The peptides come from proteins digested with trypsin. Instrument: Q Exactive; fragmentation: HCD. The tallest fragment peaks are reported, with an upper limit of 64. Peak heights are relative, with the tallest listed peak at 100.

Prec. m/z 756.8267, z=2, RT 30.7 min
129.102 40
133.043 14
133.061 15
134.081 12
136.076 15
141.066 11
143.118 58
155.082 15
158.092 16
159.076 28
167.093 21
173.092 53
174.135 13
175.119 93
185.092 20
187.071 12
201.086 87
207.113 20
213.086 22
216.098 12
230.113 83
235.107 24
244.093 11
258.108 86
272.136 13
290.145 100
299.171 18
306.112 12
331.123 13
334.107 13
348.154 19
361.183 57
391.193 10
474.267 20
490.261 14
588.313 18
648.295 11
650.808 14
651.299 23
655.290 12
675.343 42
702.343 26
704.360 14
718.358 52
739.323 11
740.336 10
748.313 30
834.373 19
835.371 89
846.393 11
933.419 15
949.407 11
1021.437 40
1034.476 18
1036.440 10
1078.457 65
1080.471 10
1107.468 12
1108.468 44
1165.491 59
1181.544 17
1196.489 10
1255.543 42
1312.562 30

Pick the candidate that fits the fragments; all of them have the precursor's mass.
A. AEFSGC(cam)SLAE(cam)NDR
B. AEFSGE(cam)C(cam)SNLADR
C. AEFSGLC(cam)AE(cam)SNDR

Pick B, AEFSGE(cam)C(cam)SNLADR. The number of matched b and y ions is 8 for A, 13 for B and 9 for C.

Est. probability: 85%
Peak identities: y1 +R = 175.119 | y2 +D = 290.145 | y3 +A = 361.183 | y4 +L = 474.267 | y5 +N = 588.313 | y6 +S = 675.343 | y7 +C(cam) = 835.371 | y8 +E(cam) = 1021.437 | y9 +G = 1078.457 | y10 +S = 1165.491 | y11 +F = 1312.562 | b2 +AE = 201.086 | b3 +F = 348.154 | y1-NH3 = 158.092 | y2-H2O = 272.136 | a2 = 173.092 | p-NH3^2 = 748.313 | AD-CO internal = 159.076 | AD internal = 187.071 | FS-CO internal = 207.113 | GE(cam)-CO internal = 216.098 | FS internal = 235.107 | GE(cam) internal = 244.093 | NLA internal = 299.171 | SGE(cam) internal = 331.123 | imm. C(cam) = 133.043